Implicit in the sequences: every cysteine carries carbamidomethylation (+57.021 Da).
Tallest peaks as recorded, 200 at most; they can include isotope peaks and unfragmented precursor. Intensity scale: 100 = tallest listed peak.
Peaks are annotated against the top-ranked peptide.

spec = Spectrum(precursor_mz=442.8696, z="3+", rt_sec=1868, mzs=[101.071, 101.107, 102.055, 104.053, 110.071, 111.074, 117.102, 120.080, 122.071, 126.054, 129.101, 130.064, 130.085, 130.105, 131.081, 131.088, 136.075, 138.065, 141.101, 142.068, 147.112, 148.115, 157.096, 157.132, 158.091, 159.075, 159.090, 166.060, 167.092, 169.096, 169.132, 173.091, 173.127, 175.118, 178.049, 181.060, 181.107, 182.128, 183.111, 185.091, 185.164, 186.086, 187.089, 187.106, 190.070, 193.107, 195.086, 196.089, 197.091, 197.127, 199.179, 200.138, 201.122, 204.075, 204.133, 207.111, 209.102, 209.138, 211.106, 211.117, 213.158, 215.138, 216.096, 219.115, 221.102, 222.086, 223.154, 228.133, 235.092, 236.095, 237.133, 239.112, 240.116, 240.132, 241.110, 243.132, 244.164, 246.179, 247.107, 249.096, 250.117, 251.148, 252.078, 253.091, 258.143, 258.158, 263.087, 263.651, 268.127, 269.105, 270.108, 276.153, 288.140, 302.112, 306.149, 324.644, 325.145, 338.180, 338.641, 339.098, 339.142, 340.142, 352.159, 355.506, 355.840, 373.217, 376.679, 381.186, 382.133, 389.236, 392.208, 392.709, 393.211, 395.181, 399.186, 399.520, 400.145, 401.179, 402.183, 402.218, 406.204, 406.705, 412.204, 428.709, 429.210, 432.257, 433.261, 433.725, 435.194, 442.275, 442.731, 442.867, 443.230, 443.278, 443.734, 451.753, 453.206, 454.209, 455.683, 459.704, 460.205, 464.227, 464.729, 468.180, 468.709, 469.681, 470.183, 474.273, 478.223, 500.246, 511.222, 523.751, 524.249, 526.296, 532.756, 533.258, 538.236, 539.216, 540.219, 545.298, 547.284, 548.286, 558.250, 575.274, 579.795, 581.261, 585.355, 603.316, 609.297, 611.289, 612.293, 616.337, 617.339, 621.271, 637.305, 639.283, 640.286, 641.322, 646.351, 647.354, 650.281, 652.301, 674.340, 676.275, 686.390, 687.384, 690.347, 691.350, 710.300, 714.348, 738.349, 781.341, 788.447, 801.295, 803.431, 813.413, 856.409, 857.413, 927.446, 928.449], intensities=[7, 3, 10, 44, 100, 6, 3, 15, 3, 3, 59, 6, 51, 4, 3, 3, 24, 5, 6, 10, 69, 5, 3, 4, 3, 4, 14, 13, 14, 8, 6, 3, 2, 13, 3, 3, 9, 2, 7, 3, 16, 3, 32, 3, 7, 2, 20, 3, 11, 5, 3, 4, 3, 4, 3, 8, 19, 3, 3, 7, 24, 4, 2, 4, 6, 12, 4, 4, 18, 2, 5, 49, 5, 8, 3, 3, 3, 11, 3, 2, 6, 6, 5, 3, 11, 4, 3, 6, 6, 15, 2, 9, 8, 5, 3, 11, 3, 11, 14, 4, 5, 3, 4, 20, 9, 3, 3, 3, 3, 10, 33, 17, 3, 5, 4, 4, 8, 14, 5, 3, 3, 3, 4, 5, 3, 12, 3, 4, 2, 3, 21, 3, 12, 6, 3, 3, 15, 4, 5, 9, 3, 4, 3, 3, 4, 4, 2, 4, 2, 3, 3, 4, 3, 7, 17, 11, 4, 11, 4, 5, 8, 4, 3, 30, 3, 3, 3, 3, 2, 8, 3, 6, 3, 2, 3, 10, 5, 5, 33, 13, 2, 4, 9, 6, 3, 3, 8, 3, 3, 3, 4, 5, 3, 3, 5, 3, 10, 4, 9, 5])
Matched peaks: 147.112 [y1+], 276.153 [y2+], 389.236 [y3+], 526.296 [y4+], 263.651 [y4++], 641.322 [y5+], 856.409 [y7+], 428.709 [y7++], 927.446 [y8+], 464.227 [y8++], 532.756 [y9++], 355.506 [y9+++], 399.186 [y10+++], 263.087 [b2+], 400.145 [b3+], 801.295 [b7+], 469.681 [b8++], 129.101 [y1-H2O+], 130.085 [y1-NH3+], 258.143 [y2-H2O+], 376.679 [y6-NH3++], 523.751 [y9-H2O++], 382.133 [b3-H2O+], 235.092 [a2+], 442.867 [precursor+++], 340.142 [internal MHA], 468.180 [internal SQDH], 101.071 [Imm-Q], 101.107 [Imm-K], 102.055 [Imm-E], 104.053 [Imm-M], 110.071 [Imm-H], 111.074 [Imm-H isotope], 130.105 [y1-H2O+ isotope], 131.088 [y1-NH3+ isotope], 148.115 [y1+ isotope], 236.095 [a2+ isotope], 355.840 [y9+++ isotope], 399.520 [y10+++ isotope], 429.210 [y7++ isotope], 464.729 [y8++ isotope], 470.183 [b8++ isotope], 524.249 [y9-H2O++ isotope], 533.258 [y9++ isotope], 857.413 [y7+ isotope], 928.449 [y8+ isotope]
Leading candidate: MMHASQDHLEK
Match confidence: near certain, 99%
Modifications: none
Molecular formula: C54H87N17O18S2
Error: +1.0 ppm
Explained intensity: 35%
Organism: Sparus aurata
Neutral mass: 1325.587 Da
Likely also present: THVDWVK (2+), giving 239.112 [b2+], 246.179 [y2+], 338.180 [b3+], 432.257 [y3+], 453.206 [b4+], 547.284 [y4+], 639.283 [b5+], 646.351 [y5+], 738.349 [b6+]

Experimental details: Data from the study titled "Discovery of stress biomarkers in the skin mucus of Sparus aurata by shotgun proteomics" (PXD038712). Species: Sparus aurata. Sample conditions: material: skin mucus; treatment: hypoxia. For digestion, trypsin was used. The measurements were made on Q Exactive.